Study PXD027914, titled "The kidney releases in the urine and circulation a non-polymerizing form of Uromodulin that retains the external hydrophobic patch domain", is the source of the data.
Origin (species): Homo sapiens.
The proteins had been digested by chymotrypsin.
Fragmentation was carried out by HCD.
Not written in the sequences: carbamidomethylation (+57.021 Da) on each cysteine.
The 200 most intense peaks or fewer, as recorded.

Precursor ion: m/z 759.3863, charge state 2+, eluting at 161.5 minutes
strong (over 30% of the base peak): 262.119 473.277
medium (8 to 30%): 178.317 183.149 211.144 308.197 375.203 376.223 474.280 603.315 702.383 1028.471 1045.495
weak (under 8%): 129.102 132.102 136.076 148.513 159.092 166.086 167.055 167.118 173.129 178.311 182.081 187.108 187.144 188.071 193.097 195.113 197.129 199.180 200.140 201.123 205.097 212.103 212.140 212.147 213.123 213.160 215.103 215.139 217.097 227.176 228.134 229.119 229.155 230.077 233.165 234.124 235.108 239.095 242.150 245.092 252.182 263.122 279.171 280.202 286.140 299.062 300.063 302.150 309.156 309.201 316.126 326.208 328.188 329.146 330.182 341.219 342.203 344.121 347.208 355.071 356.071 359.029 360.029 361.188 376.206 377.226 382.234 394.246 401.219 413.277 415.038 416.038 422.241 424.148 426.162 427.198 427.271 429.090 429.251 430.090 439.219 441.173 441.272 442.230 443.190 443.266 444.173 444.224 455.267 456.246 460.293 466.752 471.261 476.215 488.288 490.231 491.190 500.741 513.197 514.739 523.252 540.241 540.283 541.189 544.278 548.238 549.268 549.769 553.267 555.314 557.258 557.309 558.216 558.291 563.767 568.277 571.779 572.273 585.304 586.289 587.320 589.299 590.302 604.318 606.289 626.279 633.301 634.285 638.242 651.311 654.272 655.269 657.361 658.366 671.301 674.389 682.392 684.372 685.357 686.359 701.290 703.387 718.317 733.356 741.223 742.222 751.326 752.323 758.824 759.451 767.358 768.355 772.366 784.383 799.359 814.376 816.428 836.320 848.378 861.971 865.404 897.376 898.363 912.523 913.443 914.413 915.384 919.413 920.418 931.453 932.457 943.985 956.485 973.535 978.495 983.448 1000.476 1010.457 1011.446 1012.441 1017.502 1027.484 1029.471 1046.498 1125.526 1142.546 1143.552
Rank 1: FNILDVNDNPPIF
Chance of being right: 99%
Mods: none; Molecular formula: C71H104N16O21; Monoisotopic mass: 1516.7562 Da; Precursor mass error: +1.2 ppm; Matched intensity: 67%; Backbone bonds with an ion: 11 of 12; Taxon: Homo sapiens; Observed mass: 1516.758 Da
What each peak is: 473.277: y4 | 262.119: b2 | 375.203: b3 | 1045.495: b9 | 308.197: int PPI | 474.280: y4 M+1 | 376.223: y3 | 1028.471: b9-NH3 | 211.144: int PI | 702.383: b6 | 183.149: int PI-CO | 603.315: b5 | 166.086: y1 | 1046.498: b9 M+1 | 931.453: b8 | 488.288: b4 | 230.077: int ND | 344.121: int NDN | 228.134: int NI | 685.357: b6-NH3 | 1029.471: b9-NH3 M+1 | 585.304: b5-H2O | 279.171: y2 | 456.246: int NILD | 245.092: b2-NH3 | 586.289: b5-NH3 | 263.122: b2 M+1 | 587.320: y5 | 460.293: a4 | 1027.484: b9-H2O | 342.203: int ILD | 441.173: int NDNP | 1125.526: b10-NH3 | 341.219: int NIL | 1142.546: b10 | 195.113: int PP | 376.206: b3 M+1 | 684.372: b6-H2O | 347.208: a3 | 932.457: b8 M+1 | 604.318: b5 M+1 | 200.140: int NI-CO | 674.389: a6 | 703.387: b6 M+1 | 455.267: y4-H2O | 816.428: b7 | 377.226: y3 M+1 | 201.123: int LD-CO | 187.108: int DV-CO | 471.261: b4-NH3 | 1017.502: a9 | 444.173: int DVND | 199.180: int IL-CO | 1143.552: b10 M+1 | 442.230: int LDVN | 309.201: int PPI M+1 | 799.359: y7-NH3 | 227.176: int IL | 913.443: b8-H2O | 234.124: a2 | 309.156: int NPP | 215.103: int DV | 443.190: int VNDN | 329.146: int DVN | 212.103: int NP | 328.188: int LDV | 167.118: int PP-CO | 229.119: int LD | 212.147: int PI M+1 | 422.241: int NPPI | 441.272: int ILDV | 686.359: b6-NH3 M+1